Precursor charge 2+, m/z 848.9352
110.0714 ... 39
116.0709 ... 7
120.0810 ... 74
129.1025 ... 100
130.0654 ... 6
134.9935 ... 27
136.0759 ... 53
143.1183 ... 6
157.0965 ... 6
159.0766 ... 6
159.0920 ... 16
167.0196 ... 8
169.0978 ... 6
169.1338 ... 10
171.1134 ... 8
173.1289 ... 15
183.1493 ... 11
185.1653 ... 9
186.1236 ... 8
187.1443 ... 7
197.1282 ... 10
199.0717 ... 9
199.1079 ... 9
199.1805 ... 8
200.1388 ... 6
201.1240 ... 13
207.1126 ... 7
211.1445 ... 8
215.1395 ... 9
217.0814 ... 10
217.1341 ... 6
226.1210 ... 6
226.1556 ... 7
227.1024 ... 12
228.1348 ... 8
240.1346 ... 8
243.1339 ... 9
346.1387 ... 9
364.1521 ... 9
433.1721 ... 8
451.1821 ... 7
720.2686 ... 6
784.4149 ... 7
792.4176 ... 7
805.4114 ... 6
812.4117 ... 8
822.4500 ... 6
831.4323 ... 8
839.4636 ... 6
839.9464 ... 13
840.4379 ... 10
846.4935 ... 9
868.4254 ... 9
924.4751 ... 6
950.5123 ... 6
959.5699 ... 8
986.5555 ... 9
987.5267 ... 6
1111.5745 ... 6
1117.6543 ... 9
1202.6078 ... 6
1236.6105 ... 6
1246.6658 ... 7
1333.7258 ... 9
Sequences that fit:
1) (ac)-SSFSESALEKKLSEL (prob. 0.99)
Modified residues: acetylation on the N-terminus | Molecular formula: C74H121N17O28 | Calculated monoisotopic mass: 1695.8567 Da | Error: -0.5 ppm | Neutral mass: 1695.856 Da
Peak identities:
110.0714 ... 39 n/a
116.0709 ... 7 n/a
120.0810 ... 74 immonium F
129.1025 ... 100 n/a
130.0654 ... 6 n/a
134.9935 ... 27 n/a
136.0759 ... 53 n/a
143.1183 ... 6 n/a
157.0965 ... 6 n/a
159.0766 ... 6 n/a
159.0920 ... 16 n/a
167.0196 ... 8 n/a
169.0978 ... 6 n/a
169.1338 ... 10 n/a
171.1134 ... 8 n/a
173.1289 ... 15 n/a
183.1493 ... 11 n/a
185.1653 ... 9 n/a
186.1236 ... 8 n/a
187.1443 ... 7 n/a
197.1282 ... 10 n/a
199.0717 ... 9 b2-H2O+
199.1079 ... 9 n/a
199.1805 ... 8 n/a
200.1388 ... 6 n/a
201.1240 ... 13 n/a
207.1126 ... 7 n/a
211.1445 ... 8 n/a
215.1395 ... 9 n/a
217.0814 ... 10 b2+
217.1341 ... 6 n/a
226.1210 ... 6 n/a
226.1556 ... 7 n/a
227.1024 ... 12 n/a
228.1348 ... 8 n/a
240.1346 ... 8 n/a
243.1339 ... 9 y2-H2O+
346.1387 ... 9 b3-H2O+
364.1521 ... 9 b3+
433.1721 ... 8 b4-H2O+
451.1821 ... 7 b4+
720.2686 ... 6 n/a
784.4149 ... 7 y14++
792.4176 ... 7 n/a
805.4114 ... 6 n/a
812.4117 ... 8 n/a
822.4500 ... 6 n/a
831.4323 ... 8 n/a
839.4636 ... 6 n/a
839.9464 ... 13 prec-H2O++
840.4379 ... 10 prec-NH3++
846.4935 ... 9 y7+
868.4254 ... 9 n/a
924.4751 ... 6 n/a
950.5123 ... 6 n/a
959.5699 ... 8 y8+
986.5555 ... 9 n/a
987.5267 ... 6 n/a
1111.5745 ... 6 n/a
1117.6543 ... 9 y10+
1202.6078 ... 6 n/a
1236.6105 ... 6 b11+
1246.6658 ... 7 y11+
1333.7258 ... 9 y12+

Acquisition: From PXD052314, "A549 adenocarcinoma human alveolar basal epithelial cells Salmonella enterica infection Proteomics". The study's record names Escherichia coli and Homo sapiens. The sample: strain: A549; material: cells. No protease was added before measurement. Which instrument and fragmentation? Orbitrap Exploris 480 and HCD.